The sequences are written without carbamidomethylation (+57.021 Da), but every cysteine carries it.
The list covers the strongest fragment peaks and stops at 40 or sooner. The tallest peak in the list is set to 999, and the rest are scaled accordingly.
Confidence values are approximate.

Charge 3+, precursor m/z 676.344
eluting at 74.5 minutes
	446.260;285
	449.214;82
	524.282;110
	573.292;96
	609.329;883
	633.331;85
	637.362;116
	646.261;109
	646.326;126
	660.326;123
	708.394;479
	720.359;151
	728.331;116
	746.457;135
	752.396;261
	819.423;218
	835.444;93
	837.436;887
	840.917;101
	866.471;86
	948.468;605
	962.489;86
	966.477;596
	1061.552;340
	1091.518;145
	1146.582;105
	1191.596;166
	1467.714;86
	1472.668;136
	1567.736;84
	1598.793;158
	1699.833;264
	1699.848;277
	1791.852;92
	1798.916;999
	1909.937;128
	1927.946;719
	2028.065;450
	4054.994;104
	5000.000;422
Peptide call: VEVTKFDELEEVYGELK
Confidence in the match: 99%
Modified residues: none
Molecular formula: C92H143N19O32
Bond coverage: 11 of 16
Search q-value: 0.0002
Residues the ladder does not order: K5-D7, G14-K17
What each peak is: y4 at 446.26, y5 at 609.33, y6 at 708.39, y7 at 837.44, y8 at 966.48, y13 at 1598.79, y14 at 1699.85, y15 at 1798.92, y16 at 1927.95, b7 at 819.42, b8 at 948.47, b9 at 1061.55, b11(2+) at 660.33, y16-H2O at 1909.94

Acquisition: This one is from Adineta vaga. Conditions of this sample: material: whole animal soluble protein extract. The peptides result from digestion with trypsin. The instrument was timsTOF Pro.